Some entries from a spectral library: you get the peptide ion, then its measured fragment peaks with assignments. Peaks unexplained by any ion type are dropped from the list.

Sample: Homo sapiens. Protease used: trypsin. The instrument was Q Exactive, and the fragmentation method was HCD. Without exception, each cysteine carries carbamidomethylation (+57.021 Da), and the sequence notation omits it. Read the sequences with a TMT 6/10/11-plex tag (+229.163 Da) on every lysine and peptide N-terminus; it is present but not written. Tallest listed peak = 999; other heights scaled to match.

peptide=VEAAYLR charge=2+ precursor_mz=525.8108
136.076 458 imm Y
158.092 214 y1-NH3
175.119 772 y1
230.170 969 intact tag
271.176 128 y2-NH3
272.124 72 EAA internal
288.203 68 y2
301.243 124 a1
329.238 168 b1
430.286 169 a2
434.239 97 y3-NH3
458.281 269 b2
501.323 34 a3
529.319 382 b3
572.361 103 a4
593.340 260 y5
600.355 999 b4
722.383 190 y6
735.424 149 a5
763.418 463 b5
Confidence: confident, 99%

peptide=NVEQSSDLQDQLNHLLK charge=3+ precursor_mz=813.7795
201.123 49 VE-CO internal
216.098 47 QS internal
223.155 92 HL-CO internal
224.114 44 NH-CO internal
229.118 44 VE internal
230.170 586 intact tag
242.149 66 LQ internal
244.093 169 QD internal
251.150 85 HL internal
252.109 110 NH internal
272.087 48 SSD-H2O internal
290.098 53 SSD internal
344.213 245 b1
357.177 91 VEQ internal
365.193 79 LNH internal
370.255 134 y4++
376.275 765 y1
415.286 146 a2
443.281 220 b2
489.360 999 y2
539.336 59 y7-NH3++
572.323 371 b3
602.444 583 y3
700.382 331 b4
739.503 285 y4
787.414 175 b5
808.101 99 prec-NH3+++
853.546 246 y5
874.448 126 b6
919.450 43 b14++
966.628 84 y6
971.463 51 b7-H2O
972.449 66 b7-NH3
989.473 836 b7
1077.665 76 y7-NH3
1102.557 253 b8
1230.617 113 b9
1328.626 42 b10-NH3
1337.781 50 y9
1345.641 245 b10
1473.700 77 b11
1700.835 64 b13
Confidence: confident, 99%

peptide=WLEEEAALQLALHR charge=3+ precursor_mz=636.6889
157.134 185 AL-CO internal
175.119 497 y1
185.128 107 AL internal
230.170 823 intact tag
241.082 148 EE-H2O internal
242.150 140 LQ internal
251.150 158 LH internal
259.092 140 EE internal
295.152 190 y2-NH3
312.178 214 y2
416.250 255 b1
425.262 211 y3
479.275 95 y4-NH3
496.299 625 y4
529.335 389 b2
609.384 608 y5
658.375 647 b3
720.414 274 y6-NH3
737.443 575 y6
787.419 805 b4
850.526 255 y7
888.467 138 a5
916.462 999 b5
921.564 213 y8
987.499 577 b6
1058.537 531 b7
1171.618 101 b8
Confidence: confident, 99%

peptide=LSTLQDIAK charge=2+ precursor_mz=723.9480
230.170 999 intact tag
244.093 36 QD internal
315.259 218 a1
343.254 250 b1
357.176 35 LQD internal
376.275 443 y1
402.291 19 a2
430.286 165 b2
447.312 331 y2
503.338 41 a3
513.323 48 b3-H2O
531.335 177 b3
560.397 320 y3
616.423 55 a4
626.408 20 b4-H2O
644.418 103 b4
675.424 107 y4
714.943 66 prec-H2O++
772.476 97 b5
785.476 43 y5-H2O
803.481 124 y5
887.504 387 b6
916.564 69 y6
1000.591 121 b7
1017.617 39 y7
1071.626 106 b8
1104.649 140 y8
Confidence: confident, 99%